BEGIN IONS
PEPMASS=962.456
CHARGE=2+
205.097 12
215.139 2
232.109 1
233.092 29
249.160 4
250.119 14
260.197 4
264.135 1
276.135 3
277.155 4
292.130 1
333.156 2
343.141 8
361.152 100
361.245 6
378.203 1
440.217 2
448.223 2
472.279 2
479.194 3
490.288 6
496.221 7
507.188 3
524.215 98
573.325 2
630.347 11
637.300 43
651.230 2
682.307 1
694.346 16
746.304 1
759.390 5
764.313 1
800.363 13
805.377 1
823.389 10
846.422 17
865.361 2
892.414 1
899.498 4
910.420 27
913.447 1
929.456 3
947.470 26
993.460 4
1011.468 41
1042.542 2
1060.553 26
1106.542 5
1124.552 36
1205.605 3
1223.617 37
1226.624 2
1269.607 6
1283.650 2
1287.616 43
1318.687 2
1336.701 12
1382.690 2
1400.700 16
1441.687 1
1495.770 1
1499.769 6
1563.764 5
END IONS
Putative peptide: (fo)-GFQYLYLTSEGM(ox)ETLK (good, 90%)
Calculated mass: 1922.8972 Da
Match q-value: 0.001
Precursor neutral mass: 1922.897 Da
Stretches of unproven order: G1-F2, G11-M12, L15-K16
Fragment matches: 361.152 = b3 | 524.215 = b4 | 1287.616 = y11 | 637.300 = b5 | 1011.468 = y9 | 1223.617 = y11-CH4SO | 1124.552 = y10 | 233.092 = b2 | 910.420 = y8 | 947.470 = y9-CH4SO | 1060.553 = y10-CH4SO | 846.422 = y14²⁺ | 694.346 = y6 | 1400.700 = y12 | 800.363 = b6 | 1336.701 = y12-CH4SO | 205.097 = a2 | 630.347 = y6-CH4SO | 823.389 = y7 | 343.141 = b3-H2O | 496.221 = a4 | 361.245 = y3 | 490.288 = y4 | 1499.769 = y13-CH4SO | 1269.607 = y11-H2O | 1563.764 = y13 | 759.390 = y7-CH4SO | 1106.542 = y10-H2O | 260.197 = y2 | 993.460 = y9-H2O | 277.155 = int. YL | 249.160 = int. YL-CO | 507.188 = b4-NH3 | 276.135 = int. FQ | 215.139 = int. LT | 1382.690 = y12-H2O | 440.217 = int. YLY | 573.325 = y5-CH4SO | 472.279 = y4-H2O | 333.156 = a3 | 805.377 = y7-H2O | 378.203 = int. YLT | 913.447 = b7 | 264.135 = int. QY-CO | 892.414 = y8-H2O | 292.130 = int. QY

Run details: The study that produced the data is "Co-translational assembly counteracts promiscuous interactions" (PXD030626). The sample was sourced from Saccharomyces cerevisiae. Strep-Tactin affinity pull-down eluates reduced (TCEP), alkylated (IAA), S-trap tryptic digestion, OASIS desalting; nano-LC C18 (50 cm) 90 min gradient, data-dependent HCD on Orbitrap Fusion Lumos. Sample details: material: affinity pull-down eluate. Digestion protease: trypsin. MS used: Orbitrap Fusion Lumos. The peak lists were processed by MaxQuant, which moves fragments of known charge to their 1+ m/z.